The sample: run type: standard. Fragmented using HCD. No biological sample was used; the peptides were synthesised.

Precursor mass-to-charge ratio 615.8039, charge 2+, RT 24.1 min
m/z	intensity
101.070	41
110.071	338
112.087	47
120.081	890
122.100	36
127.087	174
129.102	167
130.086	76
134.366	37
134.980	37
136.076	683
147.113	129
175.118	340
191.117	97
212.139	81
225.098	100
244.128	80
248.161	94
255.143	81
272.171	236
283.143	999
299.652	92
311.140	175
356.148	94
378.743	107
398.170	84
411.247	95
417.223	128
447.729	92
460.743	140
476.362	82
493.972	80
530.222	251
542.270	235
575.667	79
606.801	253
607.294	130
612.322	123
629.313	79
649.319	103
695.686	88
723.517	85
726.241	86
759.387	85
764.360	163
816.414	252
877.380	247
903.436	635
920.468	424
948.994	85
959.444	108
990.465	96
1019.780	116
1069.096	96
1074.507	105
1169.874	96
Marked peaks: y1 +R 175.118 | y2 +P 272.171 | y7^2+ 417.223 | y8 +S 920.468 | y8^2+ 460.743 | y9^2+ +Y 542.270 | b2 +FY 311.140 | b3 +S 398.170 | b8 959.444 | y2-NH3 255.143 | y3-NH3 411.247 | y5-NH3 612.322 | y6-NH3 759.387 | y7-NH3 816.414 | y8-NH3 903.436 | a2 283.143 | precursor-H2O^2+ 606.801 | precursor-NH3^2+ 607.294 | imm. R-NH3 112.087 | imm. F 120.081 | imm. Y 136.076
Ranked matches:
  FYSGFNSRPR	high
Mods: none | Formula: C56H79N17O15 | Calculated monoisotopic mass: 1229.5942 Da